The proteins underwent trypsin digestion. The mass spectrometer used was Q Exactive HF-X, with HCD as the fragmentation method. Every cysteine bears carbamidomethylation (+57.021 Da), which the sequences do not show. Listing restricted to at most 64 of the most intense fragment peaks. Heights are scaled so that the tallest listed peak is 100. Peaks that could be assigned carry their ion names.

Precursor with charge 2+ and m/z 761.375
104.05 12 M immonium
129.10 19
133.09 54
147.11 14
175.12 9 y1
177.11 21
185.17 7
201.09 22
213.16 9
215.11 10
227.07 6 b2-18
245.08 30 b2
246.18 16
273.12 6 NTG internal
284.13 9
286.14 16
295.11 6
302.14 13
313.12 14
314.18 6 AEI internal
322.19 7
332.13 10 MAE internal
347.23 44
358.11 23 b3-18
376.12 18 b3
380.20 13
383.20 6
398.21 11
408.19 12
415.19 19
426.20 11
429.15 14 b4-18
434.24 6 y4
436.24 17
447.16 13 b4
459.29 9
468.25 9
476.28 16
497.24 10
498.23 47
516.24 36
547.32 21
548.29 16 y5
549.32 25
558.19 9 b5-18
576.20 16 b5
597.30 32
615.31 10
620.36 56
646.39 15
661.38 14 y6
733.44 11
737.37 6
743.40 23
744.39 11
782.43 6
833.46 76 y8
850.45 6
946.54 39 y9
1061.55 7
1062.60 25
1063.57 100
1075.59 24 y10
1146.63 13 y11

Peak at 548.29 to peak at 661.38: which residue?
Measured gap 113.09 versus residue mass 113.08: a match to leucine or isoleucine (L/I).

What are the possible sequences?
* EDMAEIATLNTGTR [very strong]

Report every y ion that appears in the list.
y1, y4, y5, y6, y8, y9, y10 and y11.

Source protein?
Aldo/keto reductase (CKN69_08495, A0A7Z8CY08, Carnobacterium divergens), residues 254 to 267; it is shared, with other genes numbering 2.